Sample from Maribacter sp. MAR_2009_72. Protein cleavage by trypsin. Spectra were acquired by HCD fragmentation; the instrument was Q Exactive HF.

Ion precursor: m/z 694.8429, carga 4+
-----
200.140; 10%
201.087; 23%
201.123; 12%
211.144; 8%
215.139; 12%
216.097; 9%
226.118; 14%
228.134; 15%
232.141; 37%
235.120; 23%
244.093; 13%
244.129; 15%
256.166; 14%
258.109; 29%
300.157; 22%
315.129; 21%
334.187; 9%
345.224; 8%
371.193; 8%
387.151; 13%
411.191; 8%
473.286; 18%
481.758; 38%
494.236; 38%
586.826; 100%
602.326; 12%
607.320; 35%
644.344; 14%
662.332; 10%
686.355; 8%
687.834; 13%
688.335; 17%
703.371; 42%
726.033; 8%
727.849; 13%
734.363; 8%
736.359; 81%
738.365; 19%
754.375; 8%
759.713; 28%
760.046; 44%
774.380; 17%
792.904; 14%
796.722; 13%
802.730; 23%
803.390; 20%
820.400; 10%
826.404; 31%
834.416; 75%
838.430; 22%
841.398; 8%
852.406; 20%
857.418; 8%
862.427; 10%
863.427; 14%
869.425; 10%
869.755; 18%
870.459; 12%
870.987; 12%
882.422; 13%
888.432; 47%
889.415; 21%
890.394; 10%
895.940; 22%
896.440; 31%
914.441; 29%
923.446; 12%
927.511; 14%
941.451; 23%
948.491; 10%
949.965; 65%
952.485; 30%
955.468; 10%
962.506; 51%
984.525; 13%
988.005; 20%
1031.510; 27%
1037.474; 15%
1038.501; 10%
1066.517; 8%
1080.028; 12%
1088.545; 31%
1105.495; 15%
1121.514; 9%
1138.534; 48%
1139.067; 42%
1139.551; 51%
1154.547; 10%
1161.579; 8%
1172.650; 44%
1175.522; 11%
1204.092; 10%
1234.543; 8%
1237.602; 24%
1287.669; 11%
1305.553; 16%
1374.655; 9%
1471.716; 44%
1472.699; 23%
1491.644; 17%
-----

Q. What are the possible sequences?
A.
1) IGEAETNSAIDKMEDPIKMTEQGIR - very high

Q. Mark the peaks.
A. 345.224 y(3), 473.286 y(4), 602.326 y(5), 703.371 y(6), 834.416 y(7), 962.506 y(8), 481.758 y(8)++, 1172.650 y(10), 586.826 y(10)++, 1287.669 y(11), 644.344 y(11)++, 774.380 y(13)++, 838.430 y(14)++, 895.940 y(15)++, 952.485 y(16)++, 988.005 y(17)++, 1031.510 y(18)++, 1088.545 y(19)++, 726.033 y(19)+++, 1139.067 y(20)++, 759.713 y(20)+++, 802.730 y(21)+++, 826.404 y(22)+++, 869.425 y(23)+++, 888.432 y(24)+++, 300.157 b(3), 371.193 b(4), 686.355 y(6)-NH3, 1080.028 y(19)-NH3++, 258.109 int(GEA), 315.129 int(EQG), 387.151 int(GEAE), 760.046 y(20)+++ M+1, 869.755 y(23)+++ M+1, 896.440 y(15)++ M+1
Further peaks fit a co-eluting peptide: ALANELPHVTNANMLFDGR (3+, m/z 695.02): 232.141 y(2), 256.166 b(3), 494.236 y(4), 607.320 y(5), 738.365 y(6), 852.406 y(7), 923.446 y(8), 1138.534 y(10), 1237.602 y(11), 1374.655 y(12), 1471.716 y(13)